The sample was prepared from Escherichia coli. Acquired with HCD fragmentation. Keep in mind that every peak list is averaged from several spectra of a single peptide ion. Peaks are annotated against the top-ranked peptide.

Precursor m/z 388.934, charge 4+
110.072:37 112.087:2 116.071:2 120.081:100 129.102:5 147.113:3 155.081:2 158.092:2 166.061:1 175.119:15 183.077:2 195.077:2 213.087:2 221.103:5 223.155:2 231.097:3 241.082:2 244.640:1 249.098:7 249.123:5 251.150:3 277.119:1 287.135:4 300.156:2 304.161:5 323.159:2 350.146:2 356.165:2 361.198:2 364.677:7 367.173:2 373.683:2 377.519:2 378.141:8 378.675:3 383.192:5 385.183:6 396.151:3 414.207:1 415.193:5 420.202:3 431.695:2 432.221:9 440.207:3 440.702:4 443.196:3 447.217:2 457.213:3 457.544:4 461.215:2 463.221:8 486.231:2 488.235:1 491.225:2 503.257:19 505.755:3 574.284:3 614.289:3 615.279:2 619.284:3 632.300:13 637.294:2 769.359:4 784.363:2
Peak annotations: y1 +R 175.119, y2 +E 304.161, y3 +Q 432.221, y4 +A 503.257, y5 +E 632.300, y6 +H 769.359, y6^2+ 385.183, y8^2+ +LQ 505.755, y9^2+ +H 574.284, y9^3+ 383.192, b2 +FE 277.119, b6 784.363, b7^2+ +H 461.215, y1-17 158.092, y2-17 287.135, y3-18 414.207, y3-17 415.193, y4-17 486.231, y5-18 614.289, y5-17 615.279, y7-18^2+ 440.207, y7-17^2+ 440.702, a2 249.123, int(HL-28) 223.155, int(HL) 251.150, int(EEH-18) 378.141, int(EEH) 396.151, imm(H) 110.072, imm(R-17) 112.087, imm(F) 120.081
Ranked matches:
1. FEEHLQHEAQER [0.99]
Modifications: none
Formula: C66H97N21O23
Calculated mass: 1551.7066 Da
Intensity explained: 74%
Protein: Universal stress protein UP12 (uspG, P39177)
Protein positions: 58-69
Taxon: Escherichia coli
Order taken from the database: F1-E2, L5-Q6